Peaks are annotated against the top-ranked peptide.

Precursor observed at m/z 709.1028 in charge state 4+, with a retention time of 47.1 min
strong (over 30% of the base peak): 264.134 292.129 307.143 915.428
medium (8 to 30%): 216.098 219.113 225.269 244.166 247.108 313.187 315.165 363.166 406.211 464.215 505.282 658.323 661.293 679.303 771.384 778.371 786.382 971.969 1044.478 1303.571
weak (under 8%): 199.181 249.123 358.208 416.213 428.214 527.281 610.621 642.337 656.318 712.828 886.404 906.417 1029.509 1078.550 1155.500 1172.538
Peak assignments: int SQ (216.098) | a2 (264.134) | b2 (292.129) | y2 (307.143) | int PSK (313.187) | int SQV (315.165) | b3 (363.166) | y3 (406.211) | int TSQV (416.213) | int PSKD (428.214) | b4 (464.215) | y4 (505.282) | int PSKDV (527.281) | y16³⁺ (610.621) | y5 (642.337) | int PSKDVM (658.323) | b6-H2O (661.293) | b6 (679.303) | y6 (771.384) | b7 (778.371) | y7 (886.404) | y16-H2O²⁺ (906.417) | y16²⁺ (915.428) | y17²⁺ (971.969) | y9 (1044.478) | y10-NH3 (1155.500) | y10 (1172.538) | y11 (1303.571)
Putative peptide: [+57.0215]-YAATSQVLLPSKDVMQGTDEHVVC[+57.0215]K
Certainty: 0.75
Precursor neutral mass: 2832.382 Da

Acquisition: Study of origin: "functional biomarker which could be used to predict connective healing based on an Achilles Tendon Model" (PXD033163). Species: Homo sapiens. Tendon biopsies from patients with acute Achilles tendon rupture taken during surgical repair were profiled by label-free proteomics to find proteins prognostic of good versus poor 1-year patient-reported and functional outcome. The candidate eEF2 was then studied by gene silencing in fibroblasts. Conditions of this sample: material: Achilles tendon biopsy; clinical group: acute Achilles tendon rupture; method: C18 nanoLC, Q Exactive HF, data-dependent HCD. Digestion enzyme: trypsin. Precursors were fragmented using HCD.